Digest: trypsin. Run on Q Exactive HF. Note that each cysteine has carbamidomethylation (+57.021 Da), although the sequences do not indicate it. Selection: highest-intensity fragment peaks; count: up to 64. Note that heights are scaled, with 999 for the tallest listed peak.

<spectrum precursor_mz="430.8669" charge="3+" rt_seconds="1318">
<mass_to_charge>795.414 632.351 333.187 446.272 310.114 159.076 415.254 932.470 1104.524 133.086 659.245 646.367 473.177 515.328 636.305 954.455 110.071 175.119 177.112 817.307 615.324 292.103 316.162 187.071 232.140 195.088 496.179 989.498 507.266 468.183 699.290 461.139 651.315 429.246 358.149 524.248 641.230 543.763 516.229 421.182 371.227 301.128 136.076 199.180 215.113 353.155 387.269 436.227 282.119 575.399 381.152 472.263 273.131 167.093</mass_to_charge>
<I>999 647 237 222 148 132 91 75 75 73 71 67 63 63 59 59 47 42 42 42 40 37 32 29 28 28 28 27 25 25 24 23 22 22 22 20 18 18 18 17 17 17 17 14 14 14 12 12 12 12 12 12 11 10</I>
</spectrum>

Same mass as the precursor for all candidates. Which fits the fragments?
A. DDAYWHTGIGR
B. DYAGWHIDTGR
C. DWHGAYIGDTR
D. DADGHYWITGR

Candidate D, DADGHYWITGR. The b and y ion matches total 3 for A, 3 for B, 3 for C and 12 for D.

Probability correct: 99%
Peak annotations:
795.414 → y6
632.351 → y5
333.187 → y3
446.272 → y4
310.114 → internal-DGH
159.076 → a2
932.470 → y7
1104.524 → y9
659.245 → b6
473.177 → internal-DGHY
110.071 → immonium H
175.119 → y1
615.324 → y5-NH3
316.162 → y3-NH3
187.071 → b2
232.140 → y2
195.088 → internal-GH
496.179 → b5
989.498 → y8
468.183 → a5
429.246 → y4-NH3
358.149 → internal-GHY
641.230 → b6-H2O
543.763 → y9-H2O++
301.128 → internal-HY
136.076 → immonium Y
215.113 → y2-NH3
381.152 → internal-ADGH
167.093 → internal-GH-CO